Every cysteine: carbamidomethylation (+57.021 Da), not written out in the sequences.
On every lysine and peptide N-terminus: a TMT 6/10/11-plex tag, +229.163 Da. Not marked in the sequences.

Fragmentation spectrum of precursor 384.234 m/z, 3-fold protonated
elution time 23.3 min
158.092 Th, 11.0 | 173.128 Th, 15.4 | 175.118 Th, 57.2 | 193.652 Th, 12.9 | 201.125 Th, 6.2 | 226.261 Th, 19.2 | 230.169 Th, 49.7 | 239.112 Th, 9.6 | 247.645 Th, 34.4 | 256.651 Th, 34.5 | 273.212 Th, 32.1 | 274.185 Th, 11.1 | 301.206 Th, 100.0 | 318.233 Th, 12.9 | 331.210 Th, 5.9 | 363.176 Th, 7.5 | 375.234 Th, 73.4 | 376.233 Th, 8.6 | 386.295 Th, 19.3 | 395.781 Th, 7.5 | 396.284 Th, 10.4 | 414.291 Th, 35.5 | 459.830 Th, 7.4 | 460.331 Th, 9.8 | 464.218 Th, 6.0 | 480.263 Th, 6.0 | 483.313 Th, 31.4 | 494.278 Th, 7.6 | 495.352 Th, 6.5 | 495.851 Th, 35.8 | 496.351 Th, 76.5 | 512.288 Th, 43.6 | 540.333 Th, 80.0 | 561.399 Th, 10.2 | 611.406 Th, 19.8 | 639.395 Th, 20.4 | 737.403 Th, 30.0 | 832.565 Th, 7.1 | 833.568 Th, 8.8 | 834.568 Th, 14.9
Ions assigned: 175.118 = y1 +R | 274.185 = y2 +V | 375.234 = y3 +T | 512.288 = y4 +H | 256.651 = y4^2 | 737.403 = y7 +S(-18.01)GV | 301.206 = b1 +A | 414.291 = b2 +I | 483.313 = b3 +S(-18.01) | 540.333 = b4 +G | 639.395 = b5 +V | 158.092 = y1-17 | 494.278 = y4-18 | 247.645 = y4-18^2 | 396.284 = b2-18 | 273.212 = a1 | 386.295 = a2 | 611.406 = a5 | 173.128 = int(TV-28) | 201.125 = int(TV) | 239.112 = int(HT) | 363.176 = int(S(-18.01)GVH) | 230.169 = cleaved tag
Potential peptides:
1. AIS(-18.01)GVHTVR - 90%
Monoisotopic mass: 1149.6821 Da
Matched intensity: 74%
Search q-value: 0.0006
Observed mass: 1149.680 Da

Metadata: The sample material stems from Homo sapiens. Conditions of this sample: strain: SaOS-2; material: osteosarcoma cells; tmt mix: MST4 overexpression and empty vector control, three replicates each. Protease for the digest: trypsin. The fragmentation method was HCD, and the measurements were made on Orbitrap Fusion.